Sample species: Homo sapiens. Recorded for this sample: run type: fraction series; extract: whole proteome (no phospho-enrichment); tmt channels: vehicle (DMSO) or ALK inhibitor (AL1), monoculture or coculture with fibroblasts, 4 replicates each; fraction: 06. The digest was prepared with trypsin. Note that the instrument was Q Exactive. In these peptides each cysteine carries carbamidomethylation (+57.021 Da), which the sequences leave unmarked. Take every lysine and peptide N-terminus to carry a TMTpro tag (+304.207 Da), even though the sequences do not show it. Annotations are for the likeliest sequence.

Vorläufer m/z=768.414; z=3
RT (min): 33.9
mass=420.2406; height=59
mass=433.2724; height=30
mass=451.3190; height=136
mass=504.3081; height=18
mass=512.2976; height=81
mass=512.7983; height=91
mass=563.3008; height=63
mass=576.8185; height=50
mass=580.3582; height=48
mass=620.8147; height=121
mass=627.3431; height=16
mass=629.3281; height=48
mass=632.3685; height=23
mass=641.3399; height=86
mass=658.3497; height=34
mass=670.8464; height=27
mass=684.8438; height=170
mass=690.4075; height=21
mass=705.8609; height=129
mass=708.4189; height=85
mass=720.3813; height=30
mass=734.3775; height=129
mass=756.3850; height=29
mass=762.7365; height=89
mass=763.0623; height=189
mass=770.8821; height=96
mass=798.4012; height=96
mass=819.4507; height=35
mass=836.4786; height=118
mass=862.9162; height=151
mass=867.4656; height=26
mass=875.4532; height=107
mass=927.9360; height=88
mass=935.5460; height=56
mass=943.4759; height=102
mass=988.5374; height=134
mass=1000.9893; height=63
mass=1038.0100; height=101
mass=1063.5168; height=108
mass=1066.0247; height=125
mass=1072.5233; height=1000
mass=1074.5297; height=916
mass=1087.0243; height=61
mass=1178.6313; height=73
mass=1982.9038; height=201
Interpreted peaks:
451.32	y1+ +K
708.42	y3+ +EQ
836.48	y4+ +Q
935.55	y5+ +V
1178.63	y7+ +DQ
658.35	y8++ +H
433.27	b1+ +Q
504.31	b2+ +A
632.37	b3+ +Q
875.45	b5+ +EN
988.54	b6+ +L
563.30	b7++ +H
620.81	b8++ +D
684.84	b9++ +Q
734.38	b10++ +V
798.40	b11++ +Q
690.41	y3-H2O+
819.45	y4-NH3+
762.74	parent-NH3+++
Best match: QAQENLHDQVQEQK (very high, 99%)
Modifications: only the fixed ones
Molecular formula: C85[13C]14H161N25[15N]4O33
Calculated monoisotopic mass: 2302.2163 Da
Explained intensity: 28%
Bond coverage: 11 of 13
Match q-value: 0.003
Organism: Homo sapiens